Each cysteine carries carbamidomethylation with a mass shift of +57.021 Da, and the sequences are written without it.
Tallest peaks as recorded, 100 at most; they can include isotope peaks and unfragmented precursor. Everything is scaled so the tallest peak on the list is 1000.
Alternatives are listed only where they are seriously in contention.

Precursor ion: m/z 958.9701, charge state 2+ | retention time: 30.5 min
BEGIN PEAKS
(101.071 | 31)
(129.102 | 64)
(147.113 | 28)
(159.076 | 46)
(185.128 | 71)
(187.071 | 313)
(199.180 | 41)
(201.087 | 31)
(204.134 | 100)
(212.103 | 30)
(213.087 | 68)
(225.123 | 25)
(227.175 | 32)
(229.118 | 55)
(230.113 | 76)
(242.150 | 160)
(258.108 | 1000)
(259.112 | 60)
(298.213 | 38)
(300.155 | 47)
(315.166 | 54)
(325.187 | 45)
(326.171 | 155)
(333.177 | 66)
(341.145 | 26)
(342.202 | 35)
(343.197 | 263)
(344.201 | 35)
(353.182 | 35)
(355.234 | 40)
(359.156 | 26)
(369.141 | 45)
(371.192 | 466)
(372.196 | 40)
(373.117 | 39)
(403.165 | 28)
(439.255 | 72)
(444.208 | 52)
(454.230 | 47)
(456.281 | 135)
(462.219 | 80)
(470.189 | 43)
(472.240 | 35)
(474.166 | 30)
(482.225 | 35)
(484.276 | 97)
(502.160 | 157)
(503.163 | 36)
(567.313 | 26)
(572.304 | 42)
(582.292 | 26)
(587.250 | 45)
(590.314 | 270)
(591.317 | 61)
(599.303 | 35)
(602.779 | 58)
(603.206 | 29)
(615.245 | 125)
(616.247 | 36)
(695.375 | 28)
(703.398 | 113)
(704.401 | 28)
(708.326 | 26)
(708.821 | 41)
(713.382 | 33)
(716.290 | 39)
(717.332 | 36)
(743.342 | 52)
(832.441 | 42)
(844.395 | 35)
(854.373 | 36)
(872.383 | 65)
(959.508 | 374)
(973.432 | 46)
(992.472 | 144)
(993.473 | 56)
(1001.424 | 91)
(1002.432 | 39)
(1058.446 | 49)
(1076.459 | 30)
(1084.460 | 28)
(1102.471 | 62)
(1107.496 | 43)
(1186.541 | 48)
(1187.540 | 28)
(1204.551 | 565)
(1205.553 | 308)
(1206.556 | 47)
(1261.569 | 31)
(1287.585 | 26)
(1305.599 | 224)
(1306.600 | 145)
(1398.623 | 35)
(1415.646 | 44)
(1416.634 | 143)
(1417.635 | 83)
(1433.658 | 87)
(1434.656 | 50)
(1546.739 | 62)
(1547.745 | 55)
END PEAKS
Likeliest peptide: GEALLQTPDCEIKEEGK, confident, 99%
Calculated monoisotopic mass: 1915.9197 Da
Source protein: Titin (TTN, Q8WZ42)
Neutral mass: 1915.926 Da
Order not fixed by the main ion series: G1-E2
Assigned peaks:
  147.113 y1
  204.134 y2
  333.177 y3
  462.219 y4
  590.314 y5
  703.398 y6
  832.441 y7
  992.472 y8
  1107.496 y9
  1204.551 y10
  602.779 y10^2
  1305.599 y11
  1433.658 y12
  717.332 y12^2
  1546.739 y13
  187.071 b2
  258.108 b3
  371.192 b4
  484.276 b5
  713.382 b7
  129.102 y1-18
  315.166 y3-18
  444.208 y4-18
  572.304 y5-18
  1186.541 y10-18
  1287.585 y11-18
  1415.646 y12-18
  1416.634 y12-17
  708.326 y12-18^2
  708.821 y12-17^2
  353.182 b4-18
  695.375 b7-18
  159.076 a2
  230.113 a3
  343.197 a4
  456.281 a5
  185.128 internal AL
  199.180 internal LL-28
  201.087 internal EA
  213.087 internal PD
  227.175 internal LL
  242.150 internal LQ
  298.213 internal ALL
  355.234 internal LLQ
  373.117 internal PDC
  403.165 internal CEI
  474.166 internal TPDC
  502.160 internal PDCE
  615.245 internal PDCEI
  743.342 internal PDCEIK
  101.071 imm. Q
  259.112 b3 13C
  344.201 a4 13C
  372.196 b4 13C
  503.163 internal PDCE 13C
  591.317 y5 13C
  616.247 internal PDCEI 13C
  704.401 y6 13C
  993.473 y8 13C
  1187.540 y10-18 13C
  1205.553 y10 13C
  1206.556 y10 13C2
  1306.600 y11 13C
  1417.635 y12-17 13C
  1434.656 y12 13C
  1547.745 y13 13C

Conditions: The sample material stems from Homo sapiens. The sample: clinical group: histologically normal; time: adult; material: heart; extract: basic reversed-phase peptide fractionation; method: basic reversed-phase fractionation, LTQ Orbitrap Velos; fraction: 09. Protease for the digest: trypsin. Peptides were fragmented with HCD.